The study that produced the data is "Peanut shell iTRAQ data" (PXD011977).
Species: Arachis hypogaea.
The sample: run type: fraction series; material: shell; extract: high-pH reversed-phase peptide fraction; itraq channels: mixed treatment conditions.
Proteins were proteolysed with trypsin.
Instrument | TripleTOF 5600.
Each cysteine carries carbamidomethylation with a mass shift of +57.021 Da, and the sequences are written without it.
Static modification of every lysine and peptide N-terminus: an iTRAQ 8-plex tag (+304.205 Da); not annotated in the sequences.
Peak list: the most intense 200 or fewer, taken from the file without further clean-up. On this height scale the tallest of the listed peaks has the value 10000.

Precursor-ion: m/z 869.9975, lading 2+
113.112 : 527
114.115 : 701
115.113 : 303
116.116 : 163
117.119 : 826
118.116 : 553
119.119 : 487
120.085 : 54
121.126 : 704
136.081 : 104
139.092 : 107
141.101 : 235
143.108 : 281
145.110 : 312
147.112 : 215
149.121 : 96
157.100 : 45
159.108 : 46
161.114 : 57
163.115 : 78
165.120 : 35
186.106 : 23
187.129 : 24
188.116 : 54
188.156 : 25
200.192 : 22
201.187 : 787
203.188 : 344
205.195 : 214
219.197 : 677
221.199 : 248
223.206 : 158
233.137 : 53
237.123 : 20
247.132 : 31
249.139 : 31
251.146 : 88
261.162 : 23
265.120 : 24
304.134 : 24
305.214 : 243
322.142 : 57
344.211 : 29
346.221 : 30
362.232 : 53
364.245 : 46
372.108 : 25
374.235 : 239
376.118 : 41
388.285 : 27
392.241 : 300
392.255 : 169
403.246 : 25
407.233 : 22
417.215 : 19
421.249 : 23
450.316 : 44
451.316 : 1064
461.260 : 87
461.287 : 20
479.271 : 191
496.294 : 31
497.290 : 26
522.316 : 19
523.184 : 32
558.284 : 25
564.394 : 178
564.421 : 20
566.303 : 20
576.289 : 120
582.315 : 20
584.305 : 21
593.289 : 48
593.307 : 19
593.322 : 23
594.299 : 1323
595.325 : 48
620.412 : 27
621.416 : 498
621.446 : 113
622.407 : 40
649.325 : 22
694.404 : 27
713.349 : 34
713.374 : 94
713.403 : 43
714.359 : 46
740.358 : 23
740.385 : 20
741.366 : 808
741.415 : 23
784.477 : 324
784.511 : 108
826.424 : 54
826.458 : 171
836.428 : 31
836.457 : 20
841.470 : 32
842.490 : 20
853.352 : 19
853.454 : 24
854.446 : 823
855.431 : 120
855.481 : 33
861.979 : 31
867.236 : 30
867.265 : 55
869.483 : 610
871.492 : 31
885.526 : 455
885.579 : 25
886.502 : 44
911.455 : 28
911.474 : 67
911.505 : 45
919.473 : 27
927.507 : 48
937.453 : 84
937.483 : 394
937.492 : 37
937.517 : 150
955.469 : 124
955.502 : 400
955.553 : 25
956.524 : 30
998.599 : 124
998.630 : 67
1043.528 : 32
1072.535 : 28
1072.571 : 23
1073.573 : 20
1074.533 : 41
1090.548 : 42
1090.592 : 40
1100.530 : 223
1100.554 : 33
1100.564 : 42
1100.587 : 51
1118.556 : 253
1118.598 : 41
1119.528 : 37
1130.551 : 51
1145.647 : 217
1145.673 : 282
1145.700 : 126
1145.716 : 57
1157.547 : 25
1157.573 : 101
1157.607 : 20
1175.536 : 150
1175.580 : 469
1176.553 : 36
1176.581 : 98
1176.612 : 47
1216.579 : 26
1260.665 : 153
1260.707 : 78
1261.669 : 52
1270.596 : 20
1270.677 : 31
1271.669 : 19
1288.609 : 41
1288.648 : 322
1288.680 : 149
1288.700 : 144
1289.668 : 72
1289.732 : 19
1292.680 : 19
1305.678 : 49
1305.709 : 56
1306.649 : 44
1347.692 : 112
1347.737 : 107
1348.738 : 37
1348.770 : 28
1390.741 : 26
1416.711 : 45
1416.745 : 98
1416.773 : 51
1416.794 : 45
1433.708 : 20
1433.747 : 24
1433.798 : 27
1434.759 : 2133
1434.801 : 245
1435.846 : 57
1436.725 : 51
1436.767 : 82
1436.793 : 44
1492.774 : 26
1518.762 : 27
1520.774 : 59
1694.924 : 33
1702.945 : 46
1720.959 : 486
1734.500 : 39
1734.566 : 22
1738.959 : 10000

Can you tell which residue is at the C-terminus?
Lysine, K.

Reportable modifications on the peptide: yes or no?
No modification to report.

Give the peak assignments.
113.11 (tag reporter); 114.12 (tag reporter); 115.11 (tag reporter); 116.12 (tag reporter); 117.12 (tag reporter); 118.12 (tag reporter); 119.12 (tag reporter); 364.25 (a1); 392.24 (b1); 451.32 (y1); 461.26 (b2-H2O); 479.27 (b2); 564.39 (y2); 566.30 (a3); 576.29 (b3-H2O); 594.30 (b3); 621.42 (y3); 713.37 (a4); 741.37 (b4); 784.48 (y4); 826.46 (a5); 836.43 (b5-H2O); 854.45 (b5); 885.53 (y5); 937.48 (b6-H2O); 955.50 (b6); 998.60 (y6); 1100.55 (b7-H2O); 1118.56 (b7); 1145.67 (y7); 1157.57 (b8-H2O); 1175.58 (b8); 1176.58 (b8 M+1); 1260.67 (a9); 1260.71 (y8); 1261.67 (a9 M+1); 1288.68 (b9); 1347.74 (y9); 1348.74 (y9 M+1); 1738.96 (prec)

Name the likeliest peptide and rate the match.
#1 SSDFLTYGIK | 98%

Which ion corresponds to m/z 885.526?
m/z 885.526 is identified as y5, representing the last 5 residues (TYGIK), charge 1+.

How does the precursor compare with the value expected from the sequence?
We calculate m/z 869.9954, so the error is +2.4 ppm.

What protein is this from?
Lipoxygenase (Ahy_A09g045487, A0A445BMH5), residues 281 to 290 (not unique: other genes encoding it, 8).

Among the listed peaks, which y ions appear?
y1, y2, y3, y4, y5, y6, y7, y8 and y9.